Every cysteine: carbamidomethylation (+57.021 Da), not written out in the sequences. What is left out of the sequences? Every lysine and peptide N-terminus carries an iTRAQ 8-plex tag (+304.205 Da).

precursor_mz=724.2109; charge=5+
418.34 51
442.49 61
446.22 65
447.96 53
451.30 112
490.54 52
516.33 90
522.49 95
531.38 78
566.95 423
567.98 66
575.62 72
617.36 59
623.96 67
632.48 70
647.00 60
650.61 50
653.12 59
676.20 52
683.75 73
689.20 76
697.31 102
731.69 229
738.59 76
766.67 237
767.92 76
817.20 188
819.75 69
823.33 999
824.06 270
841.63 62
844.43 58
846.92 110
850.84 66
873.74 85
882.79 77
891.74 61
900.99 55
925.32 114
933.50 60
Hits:
1) LTLVCSTAPGPLELDLTGDLESFKK (confidence 99%)
Mods: only the fixed ones
Elemental formula: C141[13C]21H270N37[15N]3O49S
Explained intensity: 43%
Source protein: Rho GDP-dissociation inhibitor 1 (Arhgdia, Q5XI73)
Protein positions: 75-99
Residues whose order the peaks leave open: T2-L3, S6-T7, P9-T17, G18-S22, F23-K24
Labelled peaks:
451.30 → y1
516.33 → y3++
766.67 → y8++
823.33 → y17+++
846.92 → y18+++
418.34 → b1
632.48 → b3
731.69 → b4
891.74 → b5
873.74 → y10++ or b5-H2O

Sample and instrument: This one is from Rattus rattus. The sample: material: INS-1E insulinoma cells; strain: INS-1E. Proteolysis: trypsin. Spectra from LTQ Orbitrap Velos, fragmentation method CID. Expect fragment mass errors of up to 0.5 m/z.